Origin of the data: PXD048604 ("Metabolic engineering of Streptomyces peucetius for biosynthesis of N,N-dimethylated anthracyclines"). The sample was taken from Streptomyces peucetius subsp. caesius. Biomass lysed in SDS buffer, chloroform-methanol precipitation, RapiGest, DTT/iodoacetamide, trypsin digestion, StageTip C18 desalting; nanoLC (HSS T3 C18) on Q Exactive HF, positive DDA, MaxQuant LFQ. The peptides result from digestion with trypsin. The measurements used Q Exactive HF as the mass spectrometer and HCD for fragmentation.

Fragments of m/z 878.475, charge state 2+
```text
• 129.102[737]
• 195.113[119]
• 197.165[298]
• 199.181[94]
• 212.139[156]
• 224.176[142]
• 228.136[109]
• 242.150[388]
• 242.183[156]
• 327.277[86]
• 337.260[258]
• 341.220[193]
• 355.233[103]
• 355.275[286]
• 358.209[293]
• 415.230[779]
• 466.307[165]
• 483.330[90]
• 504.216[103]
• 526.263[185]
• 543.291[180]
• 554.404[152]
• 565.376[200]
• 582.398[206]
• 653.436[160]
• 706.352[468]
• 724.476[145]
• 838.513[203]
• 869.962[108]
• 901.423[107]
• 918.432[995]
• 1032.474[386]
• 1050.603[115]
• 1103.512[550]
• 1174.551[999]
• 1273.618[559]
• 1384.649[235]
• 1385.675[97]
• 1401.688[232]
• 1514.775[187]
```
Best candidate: KLIQVAANPDYQGPNK
Confidence in the match: 99%
Lower-ranked matches: n/a
Mods: none
Chemical formula: C78H126N22O24
Calculated mass: 1754.9315 Da
Matched intensity: 91%
Bond coverage: 11 of 15
Neutral mass: 1754.935 Da
Residues the ladder does not order: K1-L2, P9-D10, P14-K16
Ions assigned: y11 at 1174.551, y8 at 918.432, y4 at 415.230, y1-H2O at 129.102, y12 at 1273.618, y10 at 1103.512, y6 at 706.352, internal IQ at 242.150, y9 at 1032.474, y3 at 358.209, b3 at 355.275, b3-H2O at 337.260, y13-NH3 at 1384.649, y13 at 1401.688, b5 at 582.398, b8 at 838.513, b5-NH3 at 565.376, internal IQV at 341.220, y14 at 1514.775, y5-NH3 at 526.263, y5 at 543.291, b4-NH3 at 466.307, b6 at 653.436, b2 at 242.183, a5 at 554.404, b7 at 724.476, b2-H2O at 224.176, b10 at 1050.603, internal QV at 228.136, p-NH3 2+ at 869.962, internal LIQ at 355.233, b4 at 483.330, a3 at 327.277